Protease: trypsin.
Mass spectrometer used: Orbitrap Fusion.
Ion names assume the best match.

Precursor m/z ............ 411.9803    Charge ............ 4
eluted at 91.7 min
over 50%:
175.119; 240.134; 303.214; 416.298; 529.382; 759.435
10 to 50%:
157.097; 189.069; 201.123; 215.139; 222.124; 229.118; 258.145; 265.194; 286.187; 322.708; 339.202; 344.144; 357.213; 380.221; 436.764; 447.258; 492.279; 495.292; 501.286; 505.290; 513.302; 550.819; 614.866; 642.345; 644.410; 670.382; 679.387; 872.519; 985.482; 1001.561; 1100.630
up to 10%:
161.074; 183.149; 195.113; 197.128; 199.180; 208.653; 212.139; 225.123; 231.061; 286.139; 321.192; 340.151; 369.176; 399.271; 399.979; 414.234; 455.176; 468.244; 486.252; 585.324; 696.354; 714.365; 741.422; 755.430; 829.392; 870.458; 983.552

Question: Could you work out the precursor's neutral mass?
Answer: 1643.892 Da, which is the difference m/z − 1.00728 multiplied by 4.

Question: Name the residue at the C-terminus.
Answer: R (arginine).

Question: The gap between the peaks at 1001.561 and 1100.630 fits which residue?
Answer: The residue matching the gap of 99.069 is valine (V), residue mass 99.068.

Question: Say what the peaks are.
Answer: y1 +R = 175.119, y2 +K = 303.214, y3 +L = 416.298, y3++ = 208.653, y4 +L = 529.382, y4++ = 265.194, y5 +D = 644.410, y5++ = 322.708, y6 +D = 759.435, y6++ = 380.221, y7 +L = 872.519, y7++ = 436.764, y8 +E = 1001.561, y8++ = 501.286, y9 +V = 1100.630, y9++ = 550.819, y10++ +K = 614.866, y11++ +E = 679.387, y13+++ +GV = 505.290, b2 +MG = 189.069, y2-NH3 = 286.187, y3-NH3 = 399.271, y6-H2O = 741.422, y8-H2O = 983.552, y8-H2O++ = 492.279, y11-H2O++ = 670.382, a2 = 161.074, int(GV) = 157.097, int(VE-CO) = 201.123, int(VE) = 229.118, int(DD) = 231.061, int(EK-H2O) = 240.134, int(EK) = 258.145, int(GVE) = 286.139, int(VEK-H2O) = 339.202, int(LDD) = 344.144, int(VEK) = 357.213, int(GVEK) = 414.234, int(EKVE) = 486.252

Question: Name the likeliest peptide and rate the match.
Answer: MGVEKVELDDLLKR
P(correct): 99%

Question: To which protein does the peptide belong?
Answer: D-3-phosphoglycerate dehydrogenase (serA, Q5LN57, Ruegeria pomeroyi), residues 184 to 197.

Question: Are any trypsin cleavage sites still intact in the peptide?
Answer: 2 (after K5 and K13).

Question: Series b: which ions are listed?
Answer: b2.

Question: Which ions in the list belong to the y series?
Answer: y1, y2, y3, y4, y5, y6, y7, y8, y9, y10, y11 and y13.